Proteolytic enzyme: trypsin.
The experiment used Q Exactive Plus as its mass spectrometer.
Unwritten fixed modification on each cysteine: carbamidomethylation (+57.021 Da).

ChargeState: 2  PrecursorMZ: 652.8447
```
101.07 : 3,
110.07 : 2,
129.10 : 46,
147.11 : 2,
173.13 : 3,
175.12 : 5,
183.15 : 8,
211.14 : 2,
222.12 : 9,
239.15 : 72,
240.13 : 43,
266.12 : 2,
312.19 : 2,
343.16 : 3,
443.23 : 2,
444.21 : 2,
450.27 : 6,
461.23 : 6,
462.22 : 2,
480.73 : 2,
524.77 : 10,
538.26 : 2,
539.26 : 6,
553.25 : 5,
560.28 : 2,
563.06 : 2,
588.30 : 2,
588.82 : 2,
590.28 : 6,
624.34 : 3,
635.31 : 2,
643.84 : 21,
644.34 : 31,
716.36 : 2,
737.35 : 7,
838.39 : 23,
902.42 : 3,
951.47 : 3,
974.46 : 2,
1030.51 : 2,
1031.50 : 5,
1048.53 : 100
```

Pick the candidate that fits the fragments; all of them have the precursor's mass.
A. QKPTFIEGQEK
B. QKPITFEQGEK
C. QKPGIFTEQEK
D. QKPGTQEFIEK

It's B: QKPITFEQGEK. The number of matched b and y ions is 7 for A, 9 for B, 5 for C and 5 for D.

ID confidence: very strong, 99%
Ion assignments: a_1 (101.07) | y_1-H2O (129.10) | y_1 (147.11) | int. PI-CO (183.15) | int. PI (211.14) | b_2-H2O (239.15) | b_2-NH3 (240.13) | int. PIT (312.19) | y_4-H2O (443.23) | y_4-NH3 (444.21) | b_4-NH3 (450.27) | y_4 (461.23) | y_9²⁺ (524.77) | int. PITFE (588.30) | y_10²⁺ (588.82) | y_5 (590.28) | p-H2O²⁺ (643.84) | p-NH3²⁺ (644.34) | int. PITFEQ (716.36) | y_6 (737.35) | y_7 (838.39) | y_8 (951.47) | y_9-H2O (1030.51) | y_9-NH3 (1031.50) | y_9 (1048.53)